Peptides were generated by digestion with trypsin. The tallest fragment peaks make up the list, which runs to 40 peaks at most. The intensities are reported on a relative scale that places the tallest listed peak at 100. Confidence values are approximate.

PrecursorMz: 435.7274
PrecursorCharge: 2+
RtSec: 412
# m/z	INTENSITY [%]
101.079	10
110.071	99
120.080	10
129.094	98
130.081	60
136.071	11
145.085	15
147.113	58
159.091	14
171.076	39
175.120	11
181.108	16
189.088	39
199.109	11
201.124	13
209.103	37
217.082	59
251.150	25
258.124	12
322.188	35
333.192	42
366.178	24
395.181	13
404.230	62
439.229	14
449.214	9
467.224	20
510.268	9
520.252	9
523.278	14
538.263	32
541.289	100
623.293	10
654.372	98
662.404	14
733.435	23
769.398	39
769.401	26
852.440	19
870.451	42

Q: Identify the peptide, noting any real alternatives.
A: ESLHATGR
Certainty: strong

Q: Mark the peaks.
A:
y5+ 541.289
immonium H 110.071
y6+ 654.372
y4+ 404.230
b2+ 217.082
parent+ 870.451
y3+ 333.192
a2+ 189.088
internal-HA 209.103
internal-LHA 322.188
b5+ 538.263
internal-LH 251.150
b4+ 467.224
internal-HA-CO 181.108
y5-H2O+ 523.278
internal-SL 201.124
y1+ 175.120
b4-H2O+ 449.214
b5-H2O+ 520.252
a5+ 510.268

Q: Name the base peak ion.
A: For m/z 541.289, the assignment is y5+: the last 5 residues (HATGR), charge 1+.

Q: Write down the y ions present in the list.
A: y1, y3, y4, y5 and y6.

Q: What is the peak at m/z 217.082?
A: That's b2+ at m/z 217.082, in other words the first 2 residues (ES), charge 1+.

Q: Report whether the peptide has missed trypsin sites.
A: It has none.